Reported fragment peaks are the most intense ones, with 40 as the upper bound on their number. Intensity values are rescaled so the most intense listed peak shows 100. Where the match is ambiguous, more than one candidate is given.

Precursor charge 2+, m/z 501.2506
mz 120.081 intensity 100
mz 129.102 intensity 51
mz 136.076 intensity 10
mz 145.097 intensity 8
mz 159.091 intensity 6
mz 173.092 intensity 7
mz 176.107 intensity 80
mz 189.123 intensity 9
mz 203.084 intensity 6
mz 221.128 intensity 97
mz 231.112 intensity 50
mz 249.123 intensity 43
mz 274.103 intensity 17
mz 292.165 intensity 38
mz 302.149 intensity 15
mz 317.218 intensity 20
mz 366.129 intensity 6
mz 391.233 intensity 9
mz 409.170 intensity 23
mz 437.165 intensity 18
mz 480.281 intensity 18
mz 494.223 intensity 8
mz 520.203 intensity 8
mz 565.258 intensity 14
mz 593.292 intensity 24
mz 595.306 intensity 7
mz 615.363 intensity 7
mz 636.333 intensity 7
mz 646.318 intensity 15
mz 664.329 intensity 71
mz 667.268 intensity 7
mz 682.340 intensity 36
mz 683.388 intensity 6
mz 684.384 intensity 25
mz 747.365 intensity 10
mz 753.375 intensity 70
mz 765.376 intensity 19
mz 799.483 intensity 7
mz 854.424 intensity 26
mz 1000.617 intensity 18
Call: FTASDYKVA
Match probability: 99%
Modifications: none; Organism: Homo sapiens
Fragment matches:
189.12: y2
317.22: y3
480.28: y4
595.31: y5
682.34: y6
753.38: y7
854.42: y8
249.12: b2
664.33: y6-H2O
231.11: b2-H2O
302.15: b3-H2O
667.27: b6-H2O
221.13: a2
292.17: a3
145.10: internal-TA-CO
173.09: internal-TA
274.10: internal-ASD
366.13: internal-SDY
391.23: internal-YKV
437.17: internal-ASDY
494.22: internal-SDYK
120.08: imm(F)
136.08: imm(Y)

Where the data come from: Sample origin: Homo sapiens. Conditions of this sample: strain: CD4.221 HLA-C*03:03 transfectant; material: B cell line cells; treatment: HIV-1 NL4-3 infection; extract: HLA class I-bound peptides (W6/32 immunoprecipitation). Take into account that no protease digestion was applied to these peptides. What were the spectra measured on? Orbitrap Fusion Lumos.